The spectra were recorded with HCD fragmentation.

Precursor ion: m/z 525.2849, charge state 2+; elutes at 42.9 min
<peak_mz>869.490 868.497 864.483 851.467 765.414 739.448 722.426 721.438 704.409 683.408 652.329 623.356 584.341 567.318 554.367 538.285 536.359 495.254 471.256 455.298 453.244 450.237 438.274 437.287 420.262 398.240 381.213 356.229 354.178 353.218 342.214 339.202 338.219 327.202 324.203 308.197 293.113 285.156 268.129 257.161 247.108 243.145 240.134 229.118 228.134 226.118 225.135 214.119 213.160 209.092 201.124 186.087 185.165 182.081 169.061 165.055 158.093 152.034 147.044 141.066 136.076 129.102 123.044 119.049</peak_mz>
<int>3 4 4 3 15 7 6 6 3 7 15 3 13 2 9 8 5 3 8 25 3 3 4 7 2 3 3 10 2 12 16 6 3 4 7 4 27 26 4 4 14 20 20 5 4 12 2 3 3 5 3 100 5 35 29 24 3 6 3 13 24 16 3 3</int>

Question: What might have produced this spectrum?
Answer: ANVLNKVEY
Confidence in the match: 0.99

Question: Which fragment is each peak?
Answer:
182.081: y(1)
538.285: y(4)
652.329: y(5)
765.414: y(6)
864.483: y(7)
186.087: b(2)
285.156: b(3)
398.240: b(4)
739.448: b(7)
293.113: y(2)-H2O
169.061: b(2)-NH3
268.129: b(3)-NH3
381.213: b(4)-NH3
495.254: b(5)-NH3
623.356: b(6)-NH3
721.438: b(7)-H2O
722.426: b(7)-NH3
851.467: b(8)-NH3
158.093: a(2)
257.161: a(3)
185.165: int(VL-CO)
201.124: int(VE-CO)
213.160: int(VL)
214.119: int(NV)
228.134: int(LN)
229.118: int(VE)
243.145: int(NK)
327.202: int(NVL)
342.214: int(NKV)
356.229: int(LNK)
455.298: int(VLNK)
471.256: int(NKVE)
136.076: immonium Y

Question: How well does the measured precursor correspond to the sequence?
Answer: m/z calculated: 525.2849. Resulting error: -0.1 ppm.